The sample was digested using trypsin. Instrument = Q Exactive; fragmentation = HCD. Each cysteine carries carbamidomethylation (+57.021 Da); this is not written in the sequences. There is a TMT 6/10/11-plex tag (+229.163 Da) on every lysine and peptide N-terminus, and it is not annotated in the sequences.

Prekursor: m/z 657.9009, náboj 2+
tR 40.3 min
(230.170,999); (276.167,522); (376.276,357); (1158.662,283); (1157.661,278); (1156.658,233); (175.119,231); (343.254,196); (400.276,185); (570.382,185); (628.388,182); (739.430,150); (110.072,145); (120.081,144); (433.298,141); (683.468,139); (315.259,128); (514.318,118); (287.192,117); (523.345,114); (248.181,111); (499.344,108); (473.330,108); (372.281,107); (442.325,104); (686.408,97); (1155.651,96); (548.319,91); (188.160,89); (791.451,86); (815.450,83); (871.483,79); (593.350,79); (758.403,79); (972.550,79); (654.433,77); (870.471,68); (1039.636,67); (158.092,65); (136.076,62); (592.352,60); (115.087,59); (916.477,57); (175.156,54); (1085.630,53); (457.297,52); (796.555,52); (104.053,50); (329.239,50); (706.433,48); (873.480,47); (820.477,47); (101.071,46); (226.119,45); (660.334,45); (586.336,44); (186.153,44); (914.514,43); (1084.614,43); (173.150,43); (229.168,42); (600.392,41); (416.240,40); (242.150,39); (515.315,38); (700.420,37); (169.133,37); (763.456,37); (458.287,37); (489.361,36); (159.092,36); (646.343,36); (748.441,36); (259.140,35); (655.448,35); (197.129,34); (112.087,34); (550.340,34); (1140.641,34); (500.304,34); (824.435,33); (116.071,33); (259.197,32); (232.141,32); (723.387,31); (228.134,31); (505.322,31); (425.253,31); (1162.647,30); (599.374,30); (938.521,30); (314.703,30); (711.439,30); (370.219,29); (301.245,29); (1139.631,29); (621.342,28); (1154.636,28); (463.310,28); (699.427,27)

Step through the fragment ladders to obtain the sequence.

Precursor: m/z 657.9009; charge: 2+; neutral mass: 1313.787 Da.

The y series is read from the C-terminus and starts from water plus a proton (19.018):
y1 175.119: +156.101 = R
y2 276.167: +101.048 = T
y ion 873.480: +597.313 = unidentified residues
y ion 972.550: +99.070 = V
Delta mass, final y ion to intact peptide (MH+): 342.24 = L/I with the terminal +229.16

The b series is read from the N-terminus and starts from a proton (1.007):
b1 343.254: +342.247 = L/I with the terminal +229.16
b2 442.325: +99.071 = V
b3 570.382: +128.057 = Q
b4 683.468: +113.086 = L/I
b5 796.555: +113.087 = L/I
b7 1039.636: +243.081 = tentatively D + Q, or E + N, or G + W, order unknown
The gap from the last b ion to the whole peptide (MH+, less water) is 257.15, which corresponds to tentatively R + T, order unknown

Sequence with mass gaps: LVQLL<243.081>TR. L is written for L/I.

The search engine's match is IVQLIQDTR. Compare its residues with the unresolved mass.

243.081 Da is QD, whose residues add up to 243.086.
Peptide mass: 1313.787 Da (calculated).

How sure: secure
Peak annotations:
  101.071 imm. Q
  112.087 imm. R-NH3
  158.092 y1-NH3
  175.119 y1
  230.170 whole tag
  259.140 y2-NH3
  276.167 y2
  315.259 a1
  343.254 b1
  442.325 b2
  570.382 b3
  683.468 b4
  796.555 b5
  873.480 y7
  972.550 y8
  1039.636 b7